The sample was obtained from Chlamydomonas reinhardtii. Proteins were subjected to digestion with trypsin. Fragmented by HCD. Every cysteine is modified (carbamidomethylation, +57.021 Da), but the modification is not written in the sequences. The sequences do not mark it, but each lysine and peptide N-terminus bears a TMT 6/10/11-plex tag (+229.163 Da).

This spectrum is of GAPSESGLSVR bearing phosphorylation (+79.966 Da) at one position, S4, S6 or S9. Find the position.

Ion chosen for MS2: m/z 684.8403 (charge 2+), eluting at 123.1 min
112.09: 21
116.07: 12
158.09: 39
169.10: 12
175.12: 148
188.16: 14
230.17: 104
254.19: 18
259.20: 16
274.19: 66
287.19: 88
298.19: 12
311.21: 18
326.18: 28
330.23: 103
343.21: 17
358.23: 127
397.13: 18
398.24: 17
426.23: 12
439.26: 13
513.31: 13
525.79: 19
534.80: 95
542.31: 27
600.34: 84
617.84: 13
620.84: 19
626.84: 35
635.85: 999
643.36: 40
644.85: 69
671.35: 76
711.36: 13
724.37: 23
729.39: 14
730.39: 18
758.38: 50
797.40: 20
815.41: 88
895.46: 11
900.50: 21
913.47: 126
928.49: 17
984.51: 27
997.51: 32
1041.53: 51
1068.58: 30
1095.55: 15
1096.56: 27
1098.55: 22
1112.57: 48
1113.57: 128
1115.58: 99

Ion(s) b6 at 758.38, b7 at 815.41 and b8 at 928.49: match for S9, no match for S6. Placement on S9 fits b5 at 671.35, b6 at 758.38 and b7 at 815.41; placement on S4 does not. Site: S9. Peptide: GAPSESGLS(+79.97)VR.

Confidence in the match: 0.99
Ions assigned: 175.12 is y1 +R, 274.19 is y2 +V, 287.19 is b1 +G, 358.23 is b2 +A, 542.31 is b4 +PS, 671.35 is b5 +E, 758.38 is b6 +S, 815.41 is b7 +G, 928.49 is b8 +L, 158.09 is y1-NH3, 343.21 is y3-H3PO4, 513.31 is y5-H3PO4, 600.34 is y6-H3PO4, 729.39 is y7-H3PO4, 913.47 is y9-H3PO4, 984.51 is y10-H3PO4, 797.40 is b7-H2O, 997.51 is b9-H3PO4, 259.20 is a1, 330.23 is a2, 643.36 is a5, 730.39 is a6, 900.50 is a8, 635.85 is precursor-H3PO4++, 169.10 is int AP, 112.09 is R-NH3 immonium, 230.17 is cleaved tag